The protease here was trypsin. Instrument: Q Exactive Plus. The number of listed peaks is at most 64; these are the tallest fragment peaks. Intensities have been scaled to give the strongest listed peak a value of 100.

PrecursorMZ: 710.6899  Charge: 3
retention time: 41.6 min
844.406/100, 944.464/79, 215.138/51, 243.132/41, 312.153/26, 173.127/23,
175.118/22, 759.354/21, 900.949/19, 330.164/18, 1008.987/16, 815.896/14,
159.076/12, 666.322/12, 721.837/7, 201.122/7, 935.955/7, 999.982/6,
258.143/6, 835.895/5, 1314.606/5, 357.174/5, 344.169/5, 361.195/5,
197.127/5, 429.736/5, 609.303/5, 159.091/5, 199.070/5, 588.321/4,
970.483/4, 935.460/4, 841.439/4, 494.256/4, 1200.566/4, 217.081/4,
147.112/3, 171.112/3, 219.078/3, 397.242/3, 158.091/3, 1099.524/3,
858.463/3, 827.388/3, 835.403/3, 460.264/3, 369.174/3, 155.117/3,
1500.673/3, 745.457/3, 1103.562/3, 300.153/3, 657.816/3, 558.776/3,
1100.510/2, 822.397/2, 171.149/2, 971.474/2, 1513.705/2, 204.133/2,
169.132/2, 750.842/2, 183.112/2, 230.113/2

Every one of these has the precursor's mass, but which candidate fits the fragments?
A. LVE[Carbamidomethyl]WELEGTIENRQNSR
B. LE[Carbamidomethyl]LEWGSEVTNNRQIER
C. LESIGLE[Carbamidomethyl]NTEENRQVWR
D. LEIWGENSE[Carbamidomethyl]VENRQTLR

C, that is, LESIGLE[Carbamidomethyl]NTEENRQVWR. Compare the matched b and y ions: 2 for A, 4 for B, 19 for C and 4 for D.

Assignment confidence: 90%
Labelled peaks: 158.091 = y(1)-NH3 | 159.091 = immonium W | 171.112 = internal-IG | 173.127 = internal-SI-CO | 175.118 = y(1) | 183.112 = internal-SI-H2O | 199.070 = internal-ES-H2O | 201.122 = internal-SI | 215.138 = a(2) | 217.081 = internal-ES | 243.132 = b(2) | 258.143 = internal-SIG | 300.153 = internal-LE[Carbamidomethyl] | 312.153 = b(3)-H2O | 330.164 = b(3) | 344.169 = y(2)-NH3 | 357.174 = internal-GLE[Carbamidomethyl] | 361.195 = y(2) | 429.736 = y(6)^2 | 460.264 = y(3) | 494.256 = y(7)^2 | 558.776 = y(8)^2 | 588.321 = y(4) | 609.303 = y(9)^2 | 666.322 = y(10)^2 | 750.842 = y(11)-NH3^2 | 759.354 = y(11)^2 | 815.896 = y(12)^2 | 827.388 = b(14)-NH3^2 | 835.403 = y(13)-H2O^2 | 835.895 = b(14)^2 | 841.439 = y(6)-NH3 | 844.406 = y(13)^2 | 858.463 = y(6) | 900.949 = y(14)^2 | 935.460 = y(15)-H2O^2 | 935.955 = y(15)-NH3^2 | 944.464 = y(15)^2 | 970.483 = y(7)-NH3 | 999.982 = y(16)-H2O^2 | 1008.987 = y(16)^2 | 1099.524 = y(8)-NH3 | 1200.566 = y(9)-NH3 | 1314.606 = y(10)-NH3 | 1500.673 = y(11)-NH3